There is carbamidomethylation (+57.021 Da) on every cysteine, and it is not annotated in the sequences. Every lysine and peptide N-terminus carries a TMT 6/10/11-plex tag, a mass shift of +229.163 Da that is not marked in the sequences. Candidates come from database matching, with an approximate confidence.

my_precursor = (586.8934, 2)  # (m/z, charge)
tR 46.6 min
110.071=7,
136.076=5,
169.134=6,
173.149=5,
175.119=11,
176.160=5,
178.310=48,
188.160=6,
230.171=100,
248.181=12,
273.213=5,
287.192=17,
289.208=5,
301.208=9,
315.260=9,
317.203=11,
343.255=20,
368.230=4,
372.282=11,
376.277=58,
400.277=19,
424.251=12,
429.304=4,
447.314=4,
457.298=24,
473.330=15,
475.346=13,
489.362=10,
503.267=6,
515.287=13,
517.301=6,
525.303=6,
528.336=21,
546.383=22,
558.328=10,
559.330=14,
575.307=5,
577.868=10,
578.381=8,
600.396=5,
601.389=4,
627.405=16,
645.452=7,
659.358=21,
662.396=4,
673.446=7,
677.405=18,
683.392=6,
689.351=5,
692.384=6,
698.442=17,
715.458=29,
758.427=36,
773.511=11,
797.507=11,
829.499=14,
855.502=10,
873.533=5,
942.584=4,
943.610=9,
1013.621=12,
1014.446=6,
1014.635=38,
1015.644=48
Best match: GIQVAVK 0.50; GLQVAVK 0.50
These differ only by I and L, which have the same mass.
Precursor neutral mass: 1171.772 Da
Peak labels, taking the likeliest candidate:
| m/z | ion |
|---|---|
| 376.277 | y1 |
| 475.346 | y2 |
| 546.383 | y3 |
| 645.452 | y4 |
| 773.511 | y5 |
| 287.192 | b1 |
| 400.277 | b2 |
| 528.336 | b3 |
| 627.405 | b4 |
| 698.442 | b5 |
| 797.507 | b6 |
| 372.282 | a2 |
| 578.381 | parent-NH3 2+ |
| 230.171 | whole tag |

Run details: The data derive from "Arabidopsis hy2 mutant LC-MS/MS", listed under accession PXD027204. The sample was taken from Arabidopsis thaliana. The sample: strain: Col-4; material: seedlings; genotype: wild type; medium: half-strength Murashige and Skoog, 1% sucrose, agar; fraction: 5. Proteolysis was carried out with trypsin. Peptides were fragmented with HCD and the spectra were recorded on Orbitrap Fusion Lumos.